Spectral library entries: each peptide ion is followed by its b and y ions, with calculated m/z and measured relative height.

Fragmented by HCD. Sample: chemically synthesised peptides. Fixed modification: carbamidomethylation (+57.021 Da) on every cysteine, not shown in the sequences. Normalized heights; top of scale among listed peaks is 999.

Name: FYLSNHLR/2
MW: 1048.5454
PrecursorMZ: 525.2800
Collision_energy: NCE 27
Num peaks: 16
175.12 92 y1
270.16 11 y4²⁺
288.20 46 y2
311.14 448 b2
313.67 34 y5²⁺
370.21 356 y6²⁺
424.22 57 b3
425.26 46 y3
451.75 241 y7²⁺
511.26 11 b4
539.30 115 y4
626.34 620 y5
739.42 999 y6
762.36 11 b6
875.44 23 b7
902.48 138 y7

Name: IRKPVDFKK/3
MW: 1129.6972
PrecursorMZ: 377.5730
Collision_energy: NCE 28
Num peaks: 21
147.11 599 y1
199.65 80 b3²⁺
211.64 180 y3²⁺
248.17 250 b4²⁺
269.16 40 y4²⁺
270.19 190 b2
275.21 280 y2
297.71 210 b5²⁺
355.22 440 b6²⁺
367.22 130 y6²⁺
398.29 929 b3
422.28 450 y3
428.76 110 b7²⁺
492.80 589 b8²⁺
509.31 170 y8²⁺
537.30 899 y4
594.41 190 b5
636.37 190 y5
709.44 999 b6
733.42 50 y6
856.50 390 b7

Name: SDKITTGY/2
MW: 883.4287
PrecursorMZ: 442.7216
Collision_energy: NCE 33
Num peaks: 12
182.08 999 y1
203.07 90 b2
239.10 480 y2
331.16 80 b3
340.15 50 y3
441.20 30 y4
444.25 140 b4
545.29 70 b5
646.34 30 b6
682.38 110 y6
703.36 50 b7
797.40 30 y7

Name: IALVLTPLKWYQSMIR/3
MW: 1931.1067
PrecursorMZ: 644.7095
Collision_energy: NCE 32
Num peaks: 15
175.12 170 y1
185.13 889 b2
298.21 420 b3
397.28 210 b4
634.33 190 y5
661.36 999 y10²⁺
711.88 539 y11²⁺
768.42 500 y12²⁺
797.40 230 y6
817.96 350 y13²⁺
874.50 410 y14²⁺
910.02 300 y15²⁺
983.48 699 y7
1111.57 250 y8
1321.71 549 y10

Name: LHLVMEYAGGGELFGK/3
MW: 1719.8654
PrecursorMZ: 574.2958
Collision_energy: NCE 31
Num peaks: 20
147.11 130 y1
204.13 180 y2
251.15 210 b2
325.68 30 y6²⁺
351.20 300 y3
354.19 40 y7²⁺
364.23 210 b3
443.73 40 b7²⁺
463.30 170 b4
464.29 150 y4
593.33 50 y5
594.34 170 b5
650.35 150 y6
707.37 280 y7
723.39 739 b6
764.39 999 y8
835.43 260 y9
886.45 410 b7
957.49 40 b8
998.49 40 y10

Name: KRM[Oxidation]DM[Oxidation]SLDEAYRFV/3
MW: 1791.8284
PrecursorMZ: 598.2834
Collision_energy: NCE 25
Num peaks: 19
118.09 207 y1
265.15 103 y2
274.14 103 b4²⁺
391.17 103 b6²⁺
421.26 103 y3
447.71 586 b7²⁺
505.23 689 b8²⁺
547.27 276 b4
569.75 379 b9²⁺
584.32 517 y4
605.27 310 b10²⁺
623.79 172 y10²⁺
655.36 586 y5
686.80 69 b11²⁺
764.85 103 b12²⁺
784.40 655 y6
838.38 103 b13²⁺
899.43 999 y7
1012.51 69 y8

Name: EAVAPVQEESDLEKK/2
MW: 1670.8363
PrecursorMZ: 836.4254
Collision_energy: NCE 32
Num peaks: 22
147.11 90 y1
201.09 939 b2
275.21 210 y2
300.16 909 b3
371.19 150 b4
404.25 60 y3
468.25 30 b5
517.33 170 y4
553.27 60 y9²⁺
602.81 50 y10²⁺
632.36 60 y5
651.33 779 y11²⁺
686.85 370 y12²⁺
719.39 160 y6
736.39 30 y13²⁺
848.44 170 y7
977.48 240 y8
1105.54 300 y9
1204.61 140 y10
1301.66 999 y11
1372.70 200 y12
1471.76 10 y13